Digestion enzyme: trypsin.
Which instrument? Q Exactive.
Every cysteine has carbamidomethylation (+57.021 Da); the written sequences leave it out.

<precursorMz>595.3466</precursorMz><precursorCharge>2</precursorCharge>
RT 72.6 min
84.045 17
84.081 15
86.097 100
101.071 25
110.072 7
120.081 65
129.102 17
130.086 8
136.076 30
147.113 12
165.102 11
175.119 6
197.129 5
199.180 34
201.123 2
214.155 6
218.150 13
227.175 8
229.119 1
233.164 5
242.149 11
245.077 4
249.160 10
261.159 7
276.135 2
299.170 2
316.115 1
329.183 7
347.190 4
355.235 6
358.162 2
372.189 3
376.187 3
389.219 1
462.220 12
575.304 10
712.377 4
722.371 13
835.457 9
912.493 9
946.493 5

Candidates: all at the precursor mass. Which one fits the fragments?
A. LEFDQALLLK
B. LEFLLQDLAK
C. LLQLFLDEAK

Final answer: C, LLQLFLDEAK. The b and y ion matches total 1 for A, 2 for B and 9 for C.

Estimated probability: 0.99
Fragment annotation:
- immonium E-H2O, 84.05
- immonium K-NH3, 84.08
- immonium L/I, 86.10
- immonium Q, 101.07
- immonium F, 120.08
- y1-H2O+, 129.10
- y1-NH3+, 130.09
- y1+, 147.11
- a2+, 199.18
- y2-NH3+, 201.12
- internal LQ-CO, 214.16
- y2+, 218.15
- b2+, 227.18
- internal LD, 229.12
- internal LF-CO, 233.16
- internal LQ, 242.15
- internal DE, 245.08
- internal LF, 261.16
- internal DEA, 316.12
- y3-H2O+, 329.18
- y3+, 347.19
- b3+, 355.24
- internal LDE, 358.16
- internal FLD, 376.19
- internal QLF, 389.22
- y4+, 462.22
- y5+, 575.30
- y6+, 722.37
- y7+, 835.46
- y8-NH3+, 946.49